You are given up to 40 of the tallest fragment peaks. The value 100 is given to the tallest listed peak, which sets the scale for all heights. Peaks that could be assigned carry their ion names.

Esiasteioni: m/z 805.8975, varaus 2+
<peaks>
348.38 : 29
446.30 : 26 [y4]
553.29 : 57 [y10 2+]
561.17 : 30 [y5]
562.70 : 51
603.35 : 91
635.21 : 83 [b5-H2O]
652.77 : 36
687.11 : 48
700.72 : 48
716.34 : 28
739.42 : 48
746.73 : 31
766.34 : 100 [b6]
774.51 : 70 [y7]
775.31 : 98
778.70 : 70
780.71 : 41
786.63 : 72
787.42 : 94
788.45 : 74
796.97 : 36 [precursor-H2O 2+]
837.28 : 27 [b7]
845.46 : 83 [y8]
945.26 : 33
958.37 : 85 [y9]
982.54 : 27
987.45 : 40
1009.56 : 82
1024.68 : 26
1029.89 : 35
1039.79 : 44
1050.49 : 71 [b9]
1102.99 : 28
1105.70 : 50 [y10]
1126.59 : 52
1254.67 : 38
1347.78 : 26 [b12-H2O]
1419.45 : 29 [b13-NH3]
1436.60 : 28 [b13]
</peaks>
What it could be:
1. (+42.01)-M(+15.99)NTTFLANVDSLAR [confident, 99%]
Chemical formula: C68H111N19O24S
Monoisotopic mass: 1609.7770 Da
Mass error: +2.1 ppm
Intensity explained: 39%
Backbone bonds with an ion: 7 of 13
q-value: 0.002
Protein: PCI domain-containing protein (KP509_30G068200, A0A8T2R3D5)
Position in protein: 1-14
Observed mass: 1609.780 Da
Order not shown by the fragments: M1-T4, N8-V9, S11-A13

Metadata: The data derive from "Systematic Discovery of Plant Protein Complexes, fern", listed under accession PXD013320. Sample species: Ceratopteris richardii. The sample: run type: fraction series; material: frond extract; extract: native extract, size exclusion chromatography. Proteins were subjected to digestion with trypsin. Run on Orbitrap Fusion. Fragments were measured at unit resolution, so match them within 0.5 m/z.